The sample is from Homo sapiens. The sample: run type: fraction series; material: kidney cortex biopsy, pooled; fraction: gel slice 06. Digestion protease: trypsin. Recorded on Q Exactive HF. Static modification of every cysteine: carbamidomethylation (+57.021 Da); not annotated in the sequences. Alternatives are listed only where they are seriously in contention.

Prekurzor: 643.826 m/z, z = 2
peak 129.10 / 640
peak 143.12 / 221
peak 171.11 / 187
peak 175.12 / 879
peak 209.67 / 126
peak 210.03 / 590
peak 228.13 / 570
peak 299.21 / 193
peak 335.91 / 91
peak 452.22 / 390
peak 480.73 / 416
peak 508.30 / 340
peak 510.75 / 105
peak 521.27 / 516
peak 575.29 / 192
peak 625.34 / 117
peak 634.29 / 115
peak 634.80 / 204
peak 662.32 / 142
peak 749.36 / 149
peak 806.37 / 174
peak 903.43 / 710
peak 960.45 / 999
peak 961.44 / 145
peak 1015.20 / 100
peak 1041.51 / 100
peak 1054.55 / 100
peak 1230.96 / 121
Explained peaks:
175.12: y1+
575.29: y6+
662.32: y7+
749.36: y8+
806.37: y9+
903.43: y10+
452.22: y10++
960.45: y11+
480.73: y11++
171.11: b2+
228.13: b3+
143.12: a2+
ID: AVGVGPGSSAGSNAR 99%
Elemental formula: C51H87N19O20; Theoretical neutral mass: 1285.6375 Da; Intensity explained: 58%; Bond coverage: 9 of 14; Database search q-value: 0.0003; Protein match: Tight junction protein ZO-3 (TJP3, O95049); Residues: 557-571; Precursor neutral mass: 1285.637 Da